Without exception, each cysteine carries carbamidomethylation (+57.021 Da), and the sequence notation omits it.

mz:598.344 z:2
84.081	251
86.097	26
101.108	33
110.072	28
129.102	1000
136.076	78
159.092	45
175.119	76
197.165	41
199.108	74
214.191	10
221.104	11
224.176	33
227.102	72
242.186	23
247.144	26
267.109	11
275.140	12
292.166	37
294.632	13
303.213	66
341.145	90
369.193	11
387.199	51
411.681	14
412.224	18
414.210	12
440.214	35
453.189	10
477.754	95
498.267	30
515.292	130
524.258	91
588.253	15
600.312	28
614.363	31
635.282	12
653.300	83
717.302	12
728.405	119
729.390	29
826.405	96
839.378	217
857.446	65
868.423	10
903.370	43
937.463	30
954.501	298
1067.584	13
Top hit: KIPENVPDRK
ID confidence: confident, 99%
Modifications: none; Chemical formula: C52H90N16O16; Share of listed intensity explained: 64%; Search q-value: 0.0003; Neutral mass: 1194.673 Da
Peak labels: 129.102: y1-18, 954.501: y8, 84.081: imm(K-17), 515.292: y4, 728.405: y6, 477.754: y8(2+), 341.145: int PEN, 303.213: y2, 857.446: y7, 440.214: int PENV, 224.176: b2-18, 101.108: a1, 614.363: y5, 498.267: y4-17, 86.097: imm(L/I), 242.186: b2, 1067.584: y9, 214.191: a2

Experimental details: The sample was taken from Hyphomicrobium sp. MC8b. enzyme=trypsin. Mass spectrometer used: Q Exactive HF.